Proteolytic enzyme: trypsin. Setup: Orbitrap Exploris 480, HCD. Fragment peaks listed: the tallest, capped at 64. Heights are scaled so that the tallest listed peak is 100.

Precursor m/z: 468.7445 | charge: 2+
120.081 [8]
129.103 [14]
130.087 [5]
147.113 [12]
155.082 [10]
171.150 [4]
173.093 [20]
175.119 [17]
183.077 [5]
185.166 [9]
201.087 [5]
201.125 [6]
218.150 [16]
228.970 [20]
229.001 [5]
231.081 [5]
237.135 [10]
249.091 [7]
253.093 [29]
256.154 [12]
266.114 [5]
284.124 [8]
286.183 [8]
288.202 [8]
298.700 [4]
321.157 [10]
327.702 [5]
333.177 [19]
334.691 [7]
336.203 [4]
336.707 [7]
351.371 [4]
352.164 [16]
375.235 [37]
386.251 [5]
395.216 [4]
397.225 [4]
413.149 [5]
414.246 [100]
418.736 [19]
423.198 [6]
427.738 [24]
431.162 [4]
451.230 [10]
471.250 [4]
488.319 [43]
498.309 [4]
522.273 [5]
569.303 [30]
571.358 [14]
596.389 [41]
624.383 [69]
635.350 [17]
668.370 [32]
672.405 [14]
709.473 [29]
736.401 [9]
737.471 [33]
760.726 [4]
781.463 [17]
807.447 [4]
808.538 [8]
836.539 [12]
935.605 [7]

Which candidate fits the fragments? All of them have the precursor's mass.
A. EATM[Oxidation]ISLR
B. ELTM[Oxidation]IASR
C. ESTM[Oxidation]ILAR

A fits best. b and y ions matched in the spectrum: 8 for A, 2 for B and 2 for C.

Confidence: high
Fragment ions: {"173.09": "a2", "175.12": "y1", "183.08": "b2-18", "201.09": "b2", "284.12": "b3-18", "288.20": "y2", "375.24": "y3", "395.22": "y7-18(2+)", "431.16": "b4-18", "488.32": "y4", "571.36": "y5-64", "635.35": "y5", "672.41": "y6-64", "736.40": "y6", "807.45": "y7"}